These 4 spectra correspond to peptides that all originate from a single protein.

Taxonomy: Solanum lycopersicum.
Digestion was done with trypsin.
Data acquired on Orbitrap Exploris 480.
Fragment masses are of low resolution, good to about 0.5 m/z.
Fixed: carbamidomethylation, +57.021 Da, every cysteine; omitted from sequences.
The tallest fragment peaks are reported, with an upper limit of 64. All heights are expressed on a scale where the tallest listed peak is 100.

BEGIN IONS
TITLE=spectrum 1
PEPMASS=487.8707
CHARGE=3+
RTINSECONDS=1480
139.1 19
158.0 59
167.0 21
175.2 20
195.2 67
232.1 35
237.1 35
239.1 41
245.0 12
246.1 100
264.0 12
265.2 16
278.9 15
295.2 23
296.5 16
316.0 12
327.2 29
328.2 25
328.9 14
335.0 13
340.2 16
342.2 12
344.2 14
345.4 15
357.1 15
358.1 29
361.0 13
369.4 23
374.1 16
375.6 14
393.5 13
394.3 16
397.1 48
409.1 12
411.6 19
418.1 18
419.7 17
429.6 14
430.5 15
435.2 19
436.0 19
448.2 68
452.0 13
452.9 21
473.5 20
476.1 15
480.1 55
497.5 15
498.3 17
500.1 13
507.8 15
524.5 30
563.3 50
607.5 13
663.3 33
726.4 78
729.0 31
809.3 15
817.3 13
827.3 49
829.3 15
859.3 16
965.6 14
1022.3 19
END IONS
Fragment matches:
y(1) +R 175.2
y(2) +G 232.1
y(4) +SE 448.2
y(5) +D 563.3
y(6) +Y 726.4
y(7) +T 827.3
b(2) +HG 195.2
b(4) +SD 397.1
b(5) +T 498.3
b(9) 2+ 507.8
y(3)-NH3 344.2
b(3)-H2O 264.0
b(5)-H2O 480.1
a(2) 167.0
Possible sequences: {"HGSDTHTYDSEGR": "confident, 99%"}

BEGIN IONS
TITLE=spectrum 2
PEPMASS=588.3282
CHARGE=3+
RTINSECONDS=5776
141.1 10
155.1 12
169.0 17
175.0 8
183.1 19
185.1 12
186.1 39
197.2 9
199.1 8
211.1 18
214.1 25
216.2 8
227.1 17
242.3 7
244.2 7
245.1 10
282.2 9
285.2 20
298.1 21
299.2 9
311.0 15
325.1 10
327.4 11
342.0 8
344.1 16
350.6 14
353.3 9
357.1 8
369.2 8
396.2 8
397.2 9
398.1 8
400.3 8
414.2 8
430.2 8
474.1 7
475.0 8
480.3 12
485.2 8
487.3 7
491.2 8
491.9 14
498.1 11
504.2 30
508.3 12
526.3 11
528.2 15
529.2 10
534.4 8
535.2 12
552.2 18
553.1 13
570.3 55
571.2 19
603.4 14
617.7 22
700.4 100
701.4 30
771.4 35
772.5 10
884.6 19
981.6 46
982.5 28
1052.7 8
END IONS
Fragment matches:
y(1) +R 175.0
y(4) +TVE 504.2
y(5) +V 603.4
y(6) +P 700.4
y(7) +A 771.4
y(8) +L 884.6
y(9) +P 981.6
y(9) 2+ 491.2
y(10) +A 1052.7
b(2) +NV 214.1
b(3) +A 285.2
b(5) +LS 485.2
y(4)-NH3 487.3
a(2) 186.1
y(6) isotope 701.4
y(7) isotope 772.5
y(9) isotope 982.5
Possible sequences: {"NVALSPEAPLAPVTVER": "confident, 99%"}

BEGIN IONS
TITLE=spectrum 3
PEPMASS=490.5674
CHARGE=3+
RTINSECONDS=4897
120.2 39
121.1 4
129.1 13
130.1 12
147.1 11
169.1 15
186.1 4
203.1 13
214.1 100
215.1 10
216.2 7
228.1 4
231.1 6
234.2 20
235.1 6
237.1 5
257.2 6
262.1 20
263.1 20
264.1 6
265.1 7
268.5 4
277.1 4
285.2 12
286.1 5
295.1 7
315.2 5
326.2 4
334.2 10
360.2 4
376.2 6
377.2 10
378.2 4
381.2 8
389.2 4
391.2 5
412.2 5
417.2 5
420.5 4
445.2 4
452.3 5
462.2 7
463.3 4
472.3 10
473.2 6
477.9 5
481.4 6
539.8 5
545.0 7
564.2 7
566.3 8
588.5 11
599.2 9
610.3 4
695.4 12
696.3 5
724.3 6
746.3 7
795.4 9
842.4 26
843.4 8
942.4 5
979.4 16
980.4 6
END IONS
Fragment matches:
y(1) +K 147.1
y(2) +S 234.2
y(3) +F 381.2
y(4) +A 452.3
y(5) +N 566.3
y(6) +E 695.4
y(7) +F 842.4
y(8) +H 979.4
y(9) 2+ +V 539.8
y(10) 2+ +P 588.5
b(2) +FM[Oxidation] 295.1
y(1)-H2O 129.1
b(2)-H2O 277.1
immonium F 120.2
y(6) isotope 696.3
y(7) isotope 843.4
y(8) isotope 980.4
Possible sequences: {"FM[Oxidation]PVHFENAFSK": "confident, 99%"}

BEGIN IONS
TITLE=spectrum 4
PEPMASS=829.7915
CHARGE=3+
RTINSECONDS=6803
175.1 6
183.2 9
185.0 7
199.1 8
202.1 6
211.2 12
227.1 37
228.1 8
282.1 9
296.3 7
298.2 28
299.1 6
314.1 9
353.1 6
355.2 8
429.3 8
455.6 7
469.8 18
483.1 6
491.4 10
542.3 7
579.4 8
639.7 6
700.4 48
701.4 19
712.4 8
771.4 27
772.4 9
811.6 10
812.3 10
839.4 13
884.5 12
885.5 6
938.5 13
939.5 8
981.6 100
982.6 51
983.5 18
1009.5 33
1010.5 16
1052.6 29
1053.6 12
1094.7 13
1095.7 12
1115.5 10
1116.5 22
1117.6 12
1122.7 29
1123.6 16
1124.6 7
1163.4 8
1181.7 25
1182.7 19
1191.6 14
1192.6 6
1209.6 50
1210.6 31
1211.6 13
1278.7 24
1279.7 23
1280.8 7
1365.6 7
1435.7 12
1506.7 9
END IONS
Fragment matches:
y(1) +R 175.1
y(3) 2+ +VE 202.1
y(6) +PVT 700.4
y(7) +A 771.4
y(8) +L 884.5
y(9) +P 981.6
y(9) 2+ 491.4
y(10) +A 1052.6
y(11) +E 1181.7
y(12) +P 1278.7
y(13) +S 1365.6
b(2) +[Acetyl]-AI 227.1
b(3) +A 298.2
b(4) +G 355.2
b(8) 839.4
b(9) +V 938.5
b(9) 2+ 469.8
b(10) +A 1009.5
b(11) +L 1122.7
b(12) +S 1209.6
b(14) +PE 1435.7
b(15) +A 1506.7
b(12)-H2O 1191.6
a(2) 199.1
a(11) 1094.7
y(6) isotope 701.4
y(7) isotope 772.4
b(9) isotope 939.5
y(9) isotope 982.6
b(10) isotope 1010.5
y(10) isotope 1053.6
b(11) isotope 1123.6
y(11) isotope 1182.7
b(12) isotope 1210.6
y(12) isotope 1279.7
Possible sequences: {"[Acetyl]-AIAGVDRNVALSPEAPLAPVTVER": "confident, 99%"}

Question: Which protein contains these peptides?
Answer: Caleosin (LOC101244941, A0A3Q7JD10).

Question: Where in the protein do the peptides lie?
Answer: AIAGVDRNVALSPEAPLAPVTVER (2-25), NVALSPEAPLAPVTVER (9-25), HGSDTHTYDSEGR (137-149), FMPVHFENAFSK (150-161).

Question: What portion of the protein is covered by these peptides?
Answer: 20% of the protein: 49 of 245 residues.